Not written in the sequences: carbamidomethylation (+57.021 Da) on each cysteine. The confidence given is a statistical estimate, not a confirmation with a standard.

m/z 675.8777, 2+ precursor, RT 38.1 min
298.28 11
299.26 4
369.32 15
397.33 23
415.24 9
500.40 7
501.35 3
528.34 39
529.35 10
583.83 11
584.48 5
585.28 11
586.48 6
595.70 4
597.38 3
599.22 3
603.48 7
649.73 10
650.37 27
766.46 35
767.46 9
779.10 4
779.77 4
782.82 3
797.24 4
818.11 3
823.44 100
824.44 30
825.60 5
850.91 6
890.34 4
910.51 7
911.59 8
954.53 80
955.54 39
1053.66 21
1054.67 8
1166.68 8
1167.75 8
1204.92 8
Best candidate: LALVMGPDLFFK (very high, 99%)
PTMs: none | Elemental formula: C66H103N13O15S | Mass error: -0.7 ppm | Share of listed intensity explained: 77% | Bonds covered: 6 of 11 | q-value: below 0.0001 | Precursor neutral mass: 1349.741 Da | Residues whose order the peaks leave open: L1-A2, P7-L9, F10-K12
Assigned peaks:
298.28  b3
369.32  a4
397.33  b4
500.40  a5
528.34  b5
529.35  b5 iso1
583.83  y10²⁺
585.28  b6
766.46  y6
767.46  y6 iso1
823.44  y7
824.44  y7 iso1
910.51  b9
954.53  y8
955.54  y8 iso1
1053.66  y9
1054.67  y9 iso1
1166.68  y10

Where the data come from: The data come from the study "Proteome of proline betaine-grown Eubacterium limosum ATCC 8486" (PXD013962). Organism of origin: Eubacterium limosum. The sample: strain: ATCC 8486; material: cells; medium: defined medium with 50 mM proline betaine; treatment: growth substrate proline betaine. Digest: trypsin. The peptides were measured on Orbitrap Fusion. Fragment masses are of low resolution, good to about 0.5 m/z.